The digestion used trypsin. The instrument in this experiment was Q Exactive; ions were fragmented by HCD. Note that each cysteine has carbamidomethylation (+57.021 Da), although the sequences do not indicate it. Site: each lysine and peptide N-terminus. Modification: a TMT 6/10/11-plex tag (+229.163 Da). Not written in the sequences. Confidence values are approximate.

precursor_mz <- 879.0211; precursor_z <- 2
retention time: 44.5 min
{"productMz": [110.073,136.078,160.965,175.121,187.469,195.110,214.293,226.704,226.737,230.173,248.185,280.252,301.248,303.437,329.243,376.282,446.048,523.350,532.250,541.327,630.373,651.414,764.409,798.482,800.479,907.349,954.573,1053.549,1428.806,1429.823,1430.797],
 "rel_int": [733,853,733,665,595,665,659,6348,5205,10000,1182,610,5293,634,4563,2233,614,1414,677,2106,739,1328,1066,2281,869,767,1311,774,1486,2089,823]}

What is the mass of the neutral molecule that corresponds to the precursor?
In daltons, 1756.028, from (m/z − 1.00728) × 2.

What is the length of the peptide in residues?
A total of 11 residues.

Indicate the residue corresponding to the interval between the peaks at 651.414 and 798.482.
Observed 147.068, residue mass 147.068, matched to phenylalanine (F).

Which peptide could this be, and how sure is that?
  VPDVYGVFQFK 99%

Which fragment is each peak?
136.078 = immonium Y, 230.173 = whole tag, 301.248 = a(1)+, 329.243 = b(1)+, 376.282 = y(1)+, 523.350 = y(2)+, 532.250 = internal PDVYG, 541.327 = b(3)+, 651.414 = y(3)+, 798.482 = y(4)+, 954.573 = y(6)+, 1428.806 = y(10)+, 1429.823 = y(10)+ M+1